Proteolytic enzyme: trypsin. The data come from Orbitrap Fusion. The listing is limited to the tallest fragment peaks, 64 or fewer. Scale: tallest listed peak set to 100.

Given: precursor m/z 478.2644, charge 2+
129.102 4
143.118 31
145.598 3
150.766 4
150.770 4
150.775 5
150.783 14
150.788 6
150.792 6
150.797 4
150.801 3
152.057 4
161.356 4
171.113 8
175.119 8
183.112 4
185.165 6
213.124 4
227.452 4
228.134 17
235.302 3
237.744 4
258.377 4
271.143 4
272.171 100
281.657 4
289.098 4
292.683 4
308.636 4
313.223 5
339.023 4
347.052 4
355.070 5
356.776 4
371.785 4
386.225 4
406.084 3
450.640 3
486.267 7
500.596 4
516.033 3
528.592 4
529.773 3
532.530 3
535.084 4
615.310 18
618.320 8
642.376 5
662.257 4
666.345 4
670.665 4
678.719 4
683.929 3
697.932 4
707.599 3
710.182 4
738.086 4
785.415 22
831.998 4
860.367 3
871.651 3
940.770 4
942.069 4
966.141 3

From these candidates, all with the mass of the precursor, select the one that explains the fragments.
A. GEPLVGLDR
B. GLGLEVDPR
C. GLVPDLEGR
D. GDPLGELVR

Answer: B
Count of matched b and y ions: 1 for A, 7 for B, 3 for C and 1 for D.

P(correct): 0.99
Interpreted peaks: 175.119 y1, 272.171 y2, 486.267 y4, 615.310 y5, 785.415 y7, 171.113 b2, 228.134 b3, 666.345 b7-H2O, 143.118 a2